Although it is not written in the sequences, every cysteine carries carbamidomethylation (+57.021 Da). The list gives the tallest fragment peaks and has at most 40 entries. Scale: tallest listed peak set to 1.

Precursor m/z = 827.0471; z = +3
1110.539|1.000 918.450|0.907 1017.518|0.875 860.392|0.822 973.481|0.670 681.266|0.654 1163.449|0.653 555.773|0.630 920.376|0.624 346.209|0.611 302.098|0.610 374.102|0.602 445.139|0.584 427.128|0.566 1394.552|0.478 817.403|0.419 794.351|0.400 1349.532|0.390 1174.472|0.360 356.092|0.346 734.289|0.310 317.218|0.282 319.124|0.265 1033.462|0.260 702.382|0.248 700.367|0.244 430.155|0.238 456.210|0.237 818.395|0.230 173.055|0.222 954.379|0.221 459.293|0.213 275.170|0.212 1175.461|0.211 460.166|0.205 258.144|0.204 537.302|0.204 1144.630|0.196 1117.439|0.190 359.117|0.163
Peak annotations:
918.450  y8
1017.518  y9
1163.449  b10
346.209  y3
302.098  b3
817.403  y7
1349.532  b11
702.382  y6
430.155  b4
456.210  int(PDDK)
173.055  b2
459.293  y4
275.170  y2
460.166  int(TDDQ)
258.144  y2-NH3
359.117  int(DDQ)
Candidate peptides:
1. N[Deamidated]GEQPDDKYDWIVTDDQIAQK: near certain
PTMs: deamidation on N1; Molecular formula: C107H159N27O41; Explained intensity: 38%; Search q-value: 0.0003; Source protein: Periplasmic L-asparaginase II (ansB, Q1LN10); Order not fixed by the main ion series: N1-G2, P5-D10, D16-Q17, Q20-K21

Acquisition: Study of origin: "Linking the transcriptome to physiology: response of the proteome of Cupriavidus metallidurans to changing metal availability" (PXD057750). The sample comes from Cupriavidus metallidurans CH34. Conditions of this sample: medium: Tris-buffered mineral salt medium with sodium gluconate. Peptides were generated by digestion with trypsin. Mass spectrometer: Orbitrap Exploris 480. Fragmentation method: HCD.